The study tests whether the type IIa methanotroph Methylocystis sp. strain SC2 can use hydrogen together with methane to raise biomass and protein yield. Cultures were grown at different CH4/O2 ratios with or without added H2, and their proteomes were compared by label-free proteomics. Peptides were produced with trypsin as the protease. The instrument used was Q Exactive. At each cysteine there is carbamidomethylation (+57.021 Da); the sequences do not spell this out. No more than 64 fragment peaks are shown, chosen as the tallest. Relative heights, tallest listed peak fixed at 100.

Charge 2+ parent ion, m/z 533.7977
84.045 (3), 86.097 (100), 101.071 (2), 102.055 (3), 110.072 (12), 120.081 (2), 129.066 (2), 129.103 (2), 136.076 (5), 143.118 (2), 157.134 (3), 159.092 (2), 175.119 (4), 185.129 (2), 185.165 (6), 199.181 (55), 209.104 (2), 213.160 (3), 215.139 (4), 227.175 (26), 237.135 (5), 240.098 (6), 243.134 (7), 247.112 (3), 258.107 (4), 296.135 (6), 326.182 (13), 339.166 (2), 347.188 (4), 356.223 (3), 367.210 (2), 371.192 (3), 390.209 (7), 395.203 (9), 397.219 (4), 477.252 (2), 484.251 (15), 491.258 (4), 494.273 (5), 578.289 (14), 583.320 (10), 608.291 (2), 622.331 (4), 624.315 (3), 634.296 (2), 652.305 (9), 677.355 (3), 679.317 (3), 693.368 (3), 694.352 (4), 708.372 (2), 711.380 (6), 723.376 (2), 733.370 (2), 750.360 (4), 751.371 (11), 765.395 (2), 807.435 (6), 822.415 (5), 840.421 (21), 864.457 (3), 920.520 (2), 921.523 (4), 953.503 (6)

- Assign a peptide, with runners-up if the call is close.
  ILEQVSAHVA
Chance of being right: 99%
Also possible: -

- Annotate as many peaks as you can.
    84.045 imm. E-18
  86.097 imm. L/I
  101.071 imm. Q
  102.055 imm. E
  110.072 imm. H
  199.181 a2
  209.104 int AH
  215.139 int LE-28
  227.175 b2
  237.135 int HV
  240.098 int EQ-18
  243.134 int LE
  258.107 int EQ
  296.135 int SAH
  326.182 y3
  347.188 y7-18(2+)
  371.192 int LEQ
  395.203 int VSAH
  397.219 y4
  477.252 y9(2+)
  484.251 y5
  583.320 y6
  693.368 y7-18
  694.352 y7-17
  711.380 y7
  822.415 y8-18
  840.421 y8
  953.503 y9
Apparently also in the isolation window: VLATHGVELVSTGGTR (3+, m/z 532.96): y1 175.119, b2 213.160, y4 390.209, y5 491.258, y6 578.289, y7 677.355, b8 807.435, b9 920.520